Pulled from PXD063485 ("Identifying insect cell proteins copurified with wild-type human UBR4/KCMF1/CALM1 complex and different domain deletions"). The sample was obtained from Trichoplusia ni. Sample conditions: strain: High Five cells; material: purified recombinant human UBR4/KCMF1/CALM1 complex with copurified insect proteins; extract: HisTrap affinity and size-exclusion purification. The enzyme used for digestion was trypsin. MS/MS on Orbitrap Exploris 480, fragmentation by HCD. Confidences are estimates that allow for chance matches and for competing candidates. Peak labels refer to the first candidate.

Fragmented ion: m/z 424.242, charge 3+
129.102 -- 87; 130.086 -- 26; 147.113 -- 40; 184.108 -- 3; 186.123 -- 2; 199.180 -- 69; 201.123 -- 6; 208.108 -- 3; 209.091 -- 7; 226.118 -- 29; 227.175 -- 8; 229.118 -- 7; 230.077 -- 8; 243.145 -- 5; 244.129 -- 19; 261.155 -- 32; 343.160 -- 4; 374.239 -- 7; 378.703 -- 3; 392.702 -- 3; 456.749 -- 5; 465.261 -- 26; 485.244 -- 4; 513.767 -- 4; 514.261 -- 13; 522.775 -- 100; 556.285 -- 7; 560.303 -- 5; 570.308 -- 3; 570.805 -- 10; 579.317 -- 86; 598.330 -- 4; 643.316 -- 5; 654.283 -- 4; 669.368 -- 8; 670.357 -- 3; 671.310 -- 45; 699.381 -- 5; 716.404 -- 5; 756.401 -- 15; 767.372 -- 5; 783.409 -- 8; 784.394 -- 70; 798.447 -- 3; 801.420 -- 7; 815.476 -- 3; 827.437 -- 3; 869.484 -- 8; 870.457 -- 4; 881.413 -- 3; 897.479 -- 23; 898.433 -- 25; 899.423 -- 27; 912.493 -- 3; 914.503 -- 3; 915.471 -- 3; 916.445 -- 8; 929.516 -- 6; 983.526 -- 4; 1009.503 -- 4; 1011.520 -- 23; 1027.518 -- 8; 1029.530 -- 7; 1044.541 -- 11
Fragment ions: 147.11 = y1, 261.16 = y2, 374.24 = y3, 560.30 = y5, 716.40 = y6, 815.48 = y7, 929.52 = y8, 465.26 = y8^2, 1044.54 = y9, 522.78 = y9^2, 579.32 = y10^2, 227.18 = b2, 897.48 = b8, 129.10 = y1-H2O, 130.09 = y1-NH3, 243.15 = y2-H2O, 244.13 = y2-NH3, 699.38 = y6-NH3, 798.45 = y7-NH3, 912.49 = y8-NH3, 456.75 = y8-NH3^2, 1027.52 = y9-NH3, 513.77 = y9-H2O^2, 514.26 = y9-NH3^2, 570.31 = y10-H2O^2, 570.81 = y10-NH3^2, 199.18 = a2, 869.48 = a8, 201.12 = int ID-CO, 229.12 = int ID, 230.08 = int DN, 343.16 = int IDN, 485.24 = int DNVR
Proposed sequence: IIDNVRGEINK, probability 0.99
Modified residues: none | Backbone bonds with an ion: 9 of 10 | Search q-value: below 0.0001 | Protein: Dynein heavy chain, cytoplasmic (LOC113503403, A0A7E5WLB6) | Residues: 2273-2283 | Protein's organism: Trichoplusia ni | Measured neutral mass: 1269.704 Da | Order not fixed by the main ion series: G7-E8